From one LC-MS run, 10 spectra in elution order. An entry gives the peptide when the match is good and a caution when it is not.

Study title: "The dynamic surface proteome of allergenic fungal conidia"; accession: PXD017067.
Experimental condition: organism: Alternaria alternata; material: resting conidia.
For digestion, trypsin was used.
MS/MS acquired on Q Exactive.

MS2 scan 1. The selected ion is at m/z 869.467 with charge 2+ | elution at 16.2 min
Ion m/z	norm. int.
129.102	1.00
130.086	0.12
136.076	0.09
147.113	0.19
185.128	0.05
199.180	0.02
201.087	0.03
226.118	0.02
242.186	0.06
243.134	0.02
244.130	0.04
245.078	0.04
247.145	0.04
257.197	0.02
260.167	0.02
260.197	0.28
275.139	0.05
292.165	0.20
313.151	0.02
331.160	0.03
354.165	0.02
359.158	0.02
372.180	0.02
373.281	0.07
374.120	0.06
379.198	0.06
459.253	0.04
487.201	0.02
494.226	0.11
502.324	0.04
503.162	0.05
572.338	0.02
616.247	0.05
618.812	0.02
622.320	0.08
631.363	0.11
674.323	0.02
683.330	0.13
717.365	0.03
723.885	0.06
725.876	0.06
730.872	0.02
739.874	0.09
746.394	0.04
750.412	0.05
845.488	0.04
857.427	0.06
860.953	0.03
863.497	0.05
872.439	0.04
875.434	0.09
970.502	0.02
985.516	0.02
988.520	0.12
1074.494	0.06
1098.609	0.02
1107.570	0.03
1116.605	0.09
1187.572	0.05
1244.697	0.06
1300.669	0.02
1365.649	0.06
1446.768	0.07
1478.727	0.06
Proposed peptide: FQTDKKIEDEEILK with an M+2 precursor
Estimated confidence: 90%
Formula: C77H126N18O27
Monoisotopic mass: 1734.9040 Da
Measured neutral mass: 1736.919 Da (M+2 peak)
Labelled peaks: 129.102: y1-H2O, 130.086: y1-NH3, 147.113: y1, 242.186: y2-H2O, 260.197: y2, 373.281: y3, 374.120: internal-EDE, 487.201: internal-IEDE, 502.324: y4, 503.162: internal-EDEE, 631.363: y5, 746.394: y6, 857.427: y7-H2O, 875.434: y7, 970.502: y8-H2O, 988.520: y8, 1098.609: y9-H2O, 1116.605: y9

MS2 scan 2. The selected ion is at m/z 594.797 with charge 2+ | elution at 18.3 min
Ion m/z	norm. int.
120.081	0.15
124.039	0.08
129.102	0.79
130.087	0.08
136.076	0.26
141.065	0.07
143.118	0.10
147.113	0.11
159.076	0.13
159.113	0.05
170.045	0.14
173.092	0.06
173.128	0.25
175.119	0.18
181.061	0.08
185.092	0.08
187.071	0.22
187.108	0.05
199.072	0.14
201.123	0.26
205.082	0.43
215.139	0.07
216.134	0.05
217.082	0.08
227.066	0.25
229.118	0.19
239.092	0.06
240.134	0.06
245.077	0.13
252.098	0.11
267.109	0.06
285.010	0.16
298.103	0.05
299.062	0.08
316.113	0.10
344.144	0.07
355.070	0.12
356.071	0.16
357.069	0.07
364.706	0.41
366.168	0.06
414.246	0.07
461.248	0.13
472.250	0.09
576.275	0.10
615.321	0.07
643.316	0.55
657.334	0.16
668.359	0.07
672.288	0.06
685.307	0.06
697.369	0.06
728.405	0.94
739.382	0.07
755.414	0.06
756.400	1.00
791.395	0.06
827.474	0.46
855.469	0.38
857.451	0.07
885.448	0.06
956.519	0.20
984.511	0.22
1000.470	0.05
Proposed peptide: VSERGNIVEDA
Estimated confidence: 99%
Formula: C48H81N15O20
Monoisotopic mass: 1187.5782 Da
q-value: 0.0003
Measured neutral mass: 1187.579 Da
Labelled peaks: 159.113: a2, 187.071: y2-H2O, 187.108: b2, 205.082: y2, 316.113: y3-H2O, 344.144: internal-VED, 472.250: b4, 615.321: a6, 643.316: b6, 728.405: a7, 756.400: b7, 827.474: a8, 855.469: b8, 956.519: a9, 984.511: b9

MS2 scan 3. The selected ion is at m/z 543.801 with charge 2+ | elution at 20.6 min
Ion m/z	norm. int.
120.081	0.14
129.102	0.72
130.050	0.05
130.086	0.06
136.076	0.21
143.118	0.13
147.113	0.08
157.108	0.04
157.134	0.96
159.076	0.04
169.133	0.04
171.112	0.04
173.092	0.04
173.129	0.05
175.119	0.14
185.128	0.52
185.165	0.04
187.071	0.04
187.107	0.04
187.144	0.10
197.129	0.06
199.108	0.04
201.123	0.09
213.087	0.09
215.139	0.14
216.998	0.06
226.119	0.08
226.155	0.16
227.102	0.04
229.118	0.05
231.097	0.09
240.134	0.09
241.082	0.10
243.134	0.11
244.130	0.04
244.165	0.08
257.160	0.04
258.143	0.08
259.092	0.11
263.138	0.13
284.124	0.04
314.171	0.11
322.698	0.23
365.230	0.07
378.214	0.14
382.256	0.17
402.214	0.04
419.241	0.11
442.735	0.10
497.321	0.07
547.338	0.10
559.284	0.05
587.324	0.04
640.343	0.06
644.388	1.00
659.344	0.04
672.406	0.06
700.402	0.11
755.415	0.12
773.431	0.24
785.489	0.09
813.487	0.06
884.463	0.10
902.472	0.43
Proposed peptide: ALEEPKRPF
Estimated confidence: 99%
Formula: C50H79N13O14
Monoisotopic mass: 1085.5869 Da
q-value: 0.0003
Measured neutral mass: 1085.587 Da
Labelled peaks: 120.081: imm F, 157.134: a2, 185.128: b2, 199.108: internal-EP-CO, 215.139: internal-LE-CO, 226.155: internal-PK, 227.102: internal-EP, 231.097: internal-EE-CO, 241.082: internal-EE-H2O, 243.134: internal-LE, 259.092: internal-EE, 263.138: y2, 314.171: b3, 322.698: y5++, 378.214: y6-H2O++, 382.256: internal-PKR, 402.214: y3-NH3, 419.241: y3, 442.735: y7-H2O++, 547.338: y4, 644.388: y5, 755.415: y6-H2O, 773.431: y6, 884.463: y7-H2O, 902.472: y7

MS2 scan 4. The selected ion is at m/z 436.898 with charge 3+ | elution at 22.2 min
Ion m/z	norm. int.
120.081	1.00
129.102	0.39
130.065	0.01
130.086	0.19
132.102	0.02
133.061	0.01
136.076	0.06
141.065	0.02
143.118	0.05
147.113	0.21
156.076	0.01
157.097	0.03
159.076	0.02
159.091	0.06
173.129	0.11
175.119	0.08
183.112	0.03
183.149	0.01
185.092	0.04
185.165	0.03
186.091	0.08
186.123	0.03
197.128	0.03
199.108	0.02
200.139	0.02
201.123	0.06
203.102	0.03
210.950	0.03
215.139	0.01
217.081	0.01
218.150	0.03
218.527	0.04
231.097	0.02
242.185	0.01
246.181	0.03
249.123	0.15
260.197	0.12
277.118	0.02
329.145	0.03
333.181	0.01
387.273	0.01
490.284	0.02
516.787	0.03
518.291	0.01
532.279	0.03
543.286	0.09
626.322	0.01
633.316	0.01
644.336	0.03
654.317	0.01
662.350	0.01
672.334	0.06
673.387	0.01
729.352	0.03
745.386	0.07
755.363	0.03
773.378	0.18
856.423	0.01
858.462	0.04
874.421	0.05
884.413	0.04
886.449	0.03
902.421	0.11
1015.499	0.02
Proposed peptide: FESARLDTELK
Estimated confidence: 60%
Also possible: anything else - 40%
Measured neutral mass: 1307.672 Da
Labelled peaks: 120.081: imm F, 129.102: y1-H2O, 130.086: y1-NH3, 141.065: internal-SA-H2O, 147.113: y1, 159.076: internal-SA, 203.102: internal-TE-CO, 217.081: internal-ES, 231.097: internal-TE, 242.185: y2-H2O, 249.123: a2, 260.197: y2, 277.118: b2, 490.284: y4, 516.787: y9++

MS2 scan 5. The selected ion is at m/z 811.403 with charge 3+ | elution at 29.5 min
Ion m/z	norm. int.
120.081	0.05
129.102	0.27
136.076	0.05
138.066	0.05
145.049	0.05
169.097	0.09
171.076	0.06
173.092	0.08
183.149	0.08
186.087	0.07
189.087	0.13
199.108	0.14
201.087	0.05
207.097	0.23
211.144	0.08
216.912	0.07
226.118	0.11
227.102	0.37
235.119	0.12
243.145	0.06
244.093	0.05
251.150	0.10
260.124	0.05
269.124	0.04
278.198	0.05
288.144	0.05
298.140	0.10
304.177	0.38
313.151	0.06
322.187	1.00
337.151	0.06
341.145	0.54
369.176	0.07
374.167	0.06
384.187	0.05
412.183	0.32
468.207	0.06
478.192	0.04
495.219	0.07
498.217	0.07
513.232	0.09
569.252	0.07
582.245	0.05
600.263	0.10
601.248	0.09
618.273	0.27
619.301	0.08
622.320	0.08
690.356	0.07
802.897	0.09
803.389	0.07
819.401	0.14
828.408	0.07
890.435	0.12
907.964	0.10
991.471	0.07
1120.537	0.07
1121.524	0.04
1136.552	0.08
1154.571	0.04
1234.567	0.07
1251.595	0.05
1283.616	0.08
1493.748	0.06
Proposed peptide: ALHPAEAEATENKLEPLPENATS
Estimated confidence: 90%
Formula: C104H166N28O39
Monoisotopic mass: 2431.1867 Da
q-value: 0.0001
Measured neutral mass: 2431.187 Da
Labelled peaks: 169.097: internal-PA, 173.092: internal-AT, 183.149: internal-PL-CO, 186.087: internal-NA, 189.087: y2-H2O, 199.108: internal-EP-CO, 201.087: internal-AE, 207.097: y2, 211.144: internal-PL, 227.102: internal-EP, 235.119: internal-HP, 243.145: internal-NK, 244.093: internal-EN, 251.150: internal-LH, 260.124: y3-H2O, 298.140: internal-PAE, 304.177: b3-H2O, 322.187: b3, 341.145: internal-PEN, 369.176: internal-PAEA, 374.167: y4-H2O, 412.183: internal-PENA, 498.217: internal-PAEAE, 513.232: internal-PENAT, 569.252: internal-PAEAEA, 600.263: y6-H2O, 601.248: y6-NH3, 618.273: y6, 622.320: internal-PLPENA, 690.356: b7, 802.897: b15++, 819.401: b8, 828.408: y8, 890.435: b9, 907.964: b17++, 1234.567: b12

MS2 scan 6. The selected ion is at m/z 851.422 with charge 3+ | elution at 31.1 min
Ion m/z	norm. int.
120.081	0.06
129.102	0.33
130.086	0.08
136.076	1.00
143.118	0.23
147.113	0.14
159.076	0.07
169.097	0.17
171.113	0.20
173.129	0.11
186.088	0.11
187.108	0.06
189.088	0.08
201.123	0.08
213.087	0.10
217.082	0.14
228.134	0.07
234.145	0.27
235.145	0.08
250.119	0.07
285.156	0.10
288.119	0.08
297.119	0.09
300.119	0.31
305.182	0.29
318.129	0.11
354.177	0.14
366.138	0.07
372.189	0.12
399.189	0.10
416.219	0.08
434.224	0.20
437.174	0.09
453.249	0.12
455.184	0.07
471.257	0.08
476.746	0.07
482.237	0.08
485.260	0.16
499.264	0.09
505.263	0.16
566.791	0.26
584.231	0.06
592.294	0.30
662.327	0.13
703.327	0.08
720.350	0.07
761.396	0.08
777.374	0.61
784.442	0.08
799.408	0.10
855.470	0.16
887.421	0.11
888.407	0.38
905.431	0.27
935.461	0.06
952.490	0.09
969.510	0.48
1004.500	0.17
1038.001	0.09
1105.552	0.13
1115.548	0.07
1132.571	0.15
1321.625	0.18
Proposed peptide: AVNSVKNAANYVSETVQGQSAEASK
Estimated confidence: 99%
Formula: C106H174N32O41
Monoisotopic mass: 2551.2514 Da
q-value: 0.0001
Measured neutral mass: 2551.244 Da
Labelled peaks: 129.102: y1-H2O, 130.086: y1-NH3, 136.076: imm Y, 143.118: a2, 147.113: y1, 159.076: internal-SA, 169.097: internal-SV-H2O, 171.113: b2, 173.129: internal-TV-CO, 186.088: internal-NA, 187.108: internal-SV, 189.088: internal-SE-CO, 201.123: internal-TV, 217.082: internal-SE, 228.134: internal-VQ, 234.145: y2, 285.156: b3, 288.119: internal-SAE, 300.119: internal-SET-H2O, 305.182: y3, 318.129: internal-SET, 354.177: b4-H2O, 372.189: b4, 434.224: y4, 453.249: b5-H2O, 471.257: b5, 476.746: b10-NH3++, 485.260: b10++, 505.263: y5, 566.791: b11++, 592.294: y6, 703.327: y7-NH3, 720.350: y7, 777.374: y8, 855.470: b9, 887.421: y9-H2O, 888.407: y9-NH3, 905.431: y9, 952.490: b10-NH3, 969.510: b10, 1004.500: y10, 1105.552: y11, 1115.548: b11-NH3, 1132.571: b11, 1321.625: y13

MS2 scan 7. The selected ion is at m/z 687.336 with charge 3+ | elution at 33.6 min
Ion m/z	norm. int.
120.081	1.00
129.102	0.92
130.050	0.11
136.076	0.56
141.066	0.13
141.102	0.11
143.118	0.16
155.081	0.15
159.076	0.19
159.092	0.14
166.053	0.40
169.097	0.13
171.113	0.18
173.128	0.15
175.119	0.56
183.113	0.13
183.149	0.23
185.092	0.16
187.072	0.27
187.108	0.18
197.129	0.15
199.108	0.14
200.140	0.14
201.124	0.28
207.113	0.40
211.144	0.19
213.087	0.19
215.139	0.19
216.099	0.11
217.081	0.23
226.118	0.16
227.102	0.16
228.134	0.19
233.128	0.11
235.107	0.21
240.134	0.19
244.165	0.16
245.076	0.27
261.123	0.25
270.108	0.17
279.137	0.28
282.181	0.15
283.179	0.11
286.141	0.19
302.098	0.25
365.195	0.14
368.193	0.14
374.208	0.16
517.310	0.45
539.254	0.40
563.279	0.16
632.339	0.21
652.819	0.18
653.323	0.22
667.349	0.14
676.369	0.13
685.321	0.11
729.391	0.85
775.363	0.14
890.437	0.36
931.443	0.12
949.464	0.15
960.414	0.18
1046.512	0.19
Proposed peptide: FSSQMHAINLSDPDTLQR
Estimated confidence: 75%
Also possible: anything else - 25%
Measured neutral mass: 2058.986 Da
Labelled peaks: 120.081: imm F, 175.119: y1, 207.113: a2, 235.107: b2, 365.195: y6++, 517.310: y4, 632.339: y5, 729.391: y6, 931.443: y8

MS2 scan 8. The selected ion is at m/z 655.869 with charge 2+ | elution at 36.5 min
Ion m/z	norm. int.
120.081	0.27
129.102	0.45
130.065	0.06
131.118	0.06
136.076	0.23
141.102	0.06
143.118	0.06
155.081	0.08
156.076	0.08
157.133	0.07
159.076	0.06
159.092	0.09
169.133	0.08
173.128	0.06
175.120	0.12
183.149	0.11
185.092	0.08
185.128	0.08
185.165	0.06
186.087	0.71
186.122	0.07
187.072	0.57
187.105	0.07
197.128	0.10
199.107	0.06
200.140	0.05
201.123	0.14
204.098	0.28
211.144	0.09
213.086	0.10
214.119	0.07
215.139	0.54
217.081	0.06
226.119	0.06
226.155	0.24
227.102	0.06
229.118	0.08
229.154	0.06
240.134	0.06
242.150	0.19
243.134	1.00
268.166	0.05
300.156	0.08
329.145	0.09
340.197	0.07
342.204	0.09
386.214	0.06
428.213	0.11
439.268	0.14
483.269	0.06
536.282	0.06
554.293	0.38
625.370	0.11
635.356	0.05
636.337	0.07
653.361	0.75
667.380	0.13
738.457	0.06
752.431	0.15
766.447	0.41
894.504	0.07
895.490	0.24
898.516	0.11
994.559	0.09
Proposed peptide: IEVPKNVDVLQG
Estimated confidence: 70%
Also possible: anything else - 30%
Measured neutral mass: 1309.723 Da
Labelled peaks: 186.087: y2-H2O, 187.072: y2-NH3, 204.098: y2, 215.139: a2, 243.134: b2, 300.156: y3-NH3, 329.145: internal-NVD, 340.197: internal-PKN, 342.204: b3, 428.213: internal-NVDV, 439.268: internal-VPKN, 554.293: internal-PKNVD, 653.361: internal-PKNVDV, 895.490: b8, 994.559: b9

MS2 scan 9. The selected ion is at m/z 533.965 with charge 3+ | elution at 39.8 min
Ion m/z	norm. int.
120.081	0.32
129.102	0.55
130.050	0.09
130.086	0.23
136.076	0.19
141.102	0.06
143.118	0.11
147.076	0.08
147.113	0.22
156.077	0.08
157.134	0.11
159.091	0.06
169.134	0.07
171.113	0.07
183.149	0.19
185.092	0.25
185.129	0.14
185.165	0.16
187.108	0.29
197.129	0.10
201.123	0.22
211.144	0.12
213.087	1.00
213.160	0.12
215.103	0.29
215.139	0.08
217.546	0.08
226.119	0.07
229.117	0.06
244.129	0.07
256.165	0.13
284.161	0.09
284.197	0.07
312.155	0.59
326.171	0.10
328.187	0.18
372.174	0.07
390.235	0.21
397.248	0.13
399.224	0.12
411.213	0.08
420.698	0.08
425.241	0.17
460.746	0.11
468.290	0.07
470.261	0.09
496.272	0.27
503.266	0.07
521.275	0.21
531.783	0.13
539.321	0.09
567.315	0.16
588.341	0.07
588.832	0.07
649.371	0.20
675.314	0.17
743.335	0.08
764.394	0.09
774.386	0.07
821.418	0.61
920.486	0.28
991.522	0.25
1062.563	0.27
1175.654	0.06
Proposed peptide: LPDVLAAVGDKMSGVK
Estimated confidence: 99%
Formula: C70H122N18O22S
Monoisotopic mass: 1598.8702 Da
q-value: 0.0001
Measured neutral mass: 1598.873 Da
Labelled peaks: 129.102: y1-H2O, 130.086: y1-NH3, 147.113: y1, 183.149: a2, 187.108: y4-NH3++, 211.144: b2, 226.119: internal-SGV-H2O, 244.129: internal-SGV, 256.165: internal-LAA, 284.197: internal-VLA, 312.155: internal-PDV, 326.171: b3, 328.187: internal-DVL, 390.235: y4, 399.224: internal-DVLA, 411.213: y8++, 425.241: b4, 460.746: y9++, 496.272: y15+++, 503.266: y5-H2O, 521.275: y5, 531.783: y11++, 567.315: internal-PDVLAA, 649.371: y6, 764.394: y7, 821.418: y8, 920.486: y9, 991.522: y10, 1062.563: y11, 1175.654: y12

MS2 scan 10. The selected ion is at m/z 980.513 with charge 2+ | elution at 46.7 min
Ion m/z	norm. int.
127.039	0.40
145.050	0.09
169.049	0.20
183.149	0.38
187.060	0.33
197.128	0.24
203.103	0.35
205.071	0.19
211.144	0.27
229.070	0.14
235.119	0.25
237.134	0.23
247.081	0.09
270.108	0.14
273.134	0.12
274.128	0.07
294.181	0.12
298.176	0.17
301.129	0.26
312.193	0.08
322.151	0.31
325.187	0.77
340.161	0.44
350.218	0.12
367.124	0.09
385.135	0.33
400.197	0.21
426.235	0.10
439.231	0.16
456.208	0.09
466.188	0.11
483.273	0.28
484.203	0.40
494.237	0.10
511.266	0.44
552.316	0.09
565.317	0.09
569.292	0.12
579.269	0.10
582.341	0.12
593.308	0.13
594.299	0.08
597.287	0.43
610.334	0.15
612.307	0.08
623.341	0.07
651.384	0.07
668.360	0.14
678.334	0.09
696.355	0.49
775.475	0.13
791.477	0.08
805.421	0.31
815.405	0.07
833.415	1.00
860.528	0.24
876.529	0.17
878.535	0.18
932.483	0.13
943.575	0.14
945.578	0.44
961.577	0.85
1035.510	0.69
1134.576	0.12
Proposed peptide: ITTPINWVPGDDVIVHPS
Estimated confidence: 90%
Formula: C90H138N22O27
Monoisotopic mass: 1959.0102 Da
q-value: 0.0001
Measured neutral mass: 1959.011 Da
Labelled peaks: 197.128: b2-H2O, 203.103: y2, 298.176: b3-H2O, 322.151: y3-H2O, 340.161: y3, 439.231: y4, 552.316: y5, 623.341: b6-NH3, 651.384: y6, 1035.510: y10, 1134.576: y11